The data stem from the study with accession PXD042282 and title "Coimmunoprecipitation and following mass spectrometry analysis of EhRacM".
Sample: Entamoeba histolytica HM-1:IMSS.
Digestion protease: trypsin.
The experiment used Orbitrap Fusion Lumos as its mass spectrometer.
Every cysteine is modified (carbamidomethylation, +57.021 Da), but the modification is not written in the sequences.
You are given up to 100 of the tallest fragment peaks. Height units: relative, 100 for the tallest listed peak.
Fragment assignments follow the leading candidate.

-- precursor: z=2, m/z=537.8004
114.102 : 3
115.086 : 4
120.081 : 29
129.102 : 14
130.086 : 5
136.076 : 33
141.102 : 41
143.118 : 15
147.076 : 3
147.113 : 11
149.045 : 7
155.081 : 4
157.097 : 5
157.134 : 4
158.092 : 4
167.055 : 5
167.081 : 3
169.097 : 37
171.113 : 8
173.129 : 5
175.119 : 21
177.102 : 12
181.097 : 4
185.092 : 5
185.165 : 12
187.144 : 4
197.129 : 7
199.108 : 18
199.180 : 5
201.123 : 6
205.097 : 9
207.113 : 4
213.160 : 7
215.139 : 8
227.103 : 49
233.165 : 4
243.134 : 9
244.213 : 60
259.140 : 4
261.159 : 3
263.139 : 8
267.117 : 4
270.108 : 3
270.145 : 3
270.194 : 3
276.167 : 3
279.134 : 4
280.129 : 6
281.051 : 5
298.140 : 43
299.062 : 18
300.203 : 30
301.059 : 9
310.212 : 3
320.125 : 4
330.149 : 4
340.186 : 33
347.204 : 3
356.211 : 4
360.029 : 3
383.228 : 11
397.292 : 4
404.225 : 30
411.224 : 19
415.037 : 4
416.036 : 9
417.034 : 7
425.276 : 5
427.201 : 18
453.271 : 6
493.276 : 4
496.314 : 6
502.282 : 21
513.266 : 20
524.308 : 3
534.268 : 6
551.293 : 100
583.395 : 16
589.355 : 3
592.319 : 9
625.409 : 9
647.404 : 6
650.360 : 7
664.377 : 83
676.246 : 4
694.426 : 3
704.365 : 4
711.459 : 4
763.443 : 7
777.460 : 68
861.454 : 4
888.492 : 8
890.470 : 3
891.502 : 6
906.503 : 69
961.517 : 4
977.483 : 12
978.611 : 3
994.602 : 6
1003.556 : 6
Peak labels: 175.119 [y1], 276.167 [y2], 347.204 [y3], 404.225 [y4], 551.293 [y5], 664.377 [y6], 777.460 [y7], 906.503 [y8], 1003.556 [y9], 502.282 [y9^2], 169.097 [b2], 298.140 [b3], 411.224 [b4], 524.308 [b5], 158.092 [y1-NH3], 259.140 [y2-NH3], 534.268 [y5-NH3], 888.492 [y8-H2O], 493.276 [y9-H2O^2], 280.129 [b3-H2O], 141.102 [a2], 270.145 [a3], 383.228 [a4], 496.314 [a5], 177.102 [FG-CO internal], 199.108 [PE-CO internal], 205.097 [FG internal], 215.139 [EL-CO internal], 227.103 [PE internal], 233.165 [IF-CO internal], 243.134 [EL internal], 261.159 [IF internal], 340.186 [PEL internal], 453.271 [PELI internal], 120.081 [F immonium]
Best hit: APELIFGATR - firm
Modifications: none | Molecular formula: C49H79N13O14 | Theoretical neutral mass: 1073.5869 Da | Precursor error: -0.6 ppm | Explained intensity: 60% | Bonds covered: 9 of 9 | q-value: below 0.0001 | Protein's organism: Entamoeba histolytica | Order not shown by the fragments: none